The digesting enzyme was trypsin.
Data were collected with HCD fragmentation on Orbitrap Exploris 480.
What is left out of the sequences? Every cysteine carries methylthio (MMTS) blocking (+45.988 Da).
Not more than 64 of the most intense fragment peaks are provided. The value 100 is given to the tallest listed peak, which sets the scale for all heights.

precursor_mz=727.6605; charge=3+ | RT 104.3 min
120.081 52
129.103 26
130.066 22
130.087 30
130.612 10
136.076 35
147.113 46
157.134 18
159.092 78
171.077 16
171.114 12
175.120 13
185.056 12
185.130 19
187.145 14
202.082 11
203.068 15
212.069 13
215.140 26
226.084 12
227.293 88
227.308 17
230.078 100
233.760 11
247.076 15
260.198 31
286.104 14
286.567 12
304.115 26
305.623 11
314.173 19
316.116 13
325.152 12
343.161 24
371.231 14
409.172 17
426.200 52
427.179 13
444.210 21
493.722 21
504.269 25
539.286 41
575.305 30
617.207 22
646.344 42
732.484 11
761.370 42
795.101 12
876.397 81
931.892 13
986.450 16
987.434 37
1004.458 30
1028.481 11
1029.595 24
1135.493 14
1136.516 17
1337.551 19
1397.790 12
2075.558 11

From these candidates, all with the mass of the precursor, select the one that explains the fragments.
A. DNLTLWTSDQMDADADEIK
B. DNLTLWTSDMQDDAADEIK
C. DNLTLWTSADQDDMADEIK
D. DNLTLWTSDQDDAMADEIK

B: DNLTLWTSDMQDDAADEIK.

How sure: 0.99
Ion assignments:
ion	m/z
y1-H2O	129.103
y1-NH3	130.087
y1	147.113
imm W	159.092
SD-H2O internal	185.056
LT-CO internal	187.145
a2	202.082
SD internal	203.068
b2-H2O	212.069
LT internal	215.140
b2	230.078
DM internal	247.076
y2	260.198
TSD-H2O internal	286.104
TSD internal	304.115
ADE internal	316.116
b3-H2O	325.152
b3	343.161
y3-H2O	371.231
b4-H2O	426.200
b4-NH3	427.179
b4	444.210
y9-H2O 2+	493.722
y4	504.269
b5-H2O	539.286
y5	575.305
y6	646.344
y7	761.370
y8	876.397
y9-H2O	986.450
y9-NH3	987.434
y9	1004.458
b9-H2O	1028.481
y10	1135.493
y12	1337.551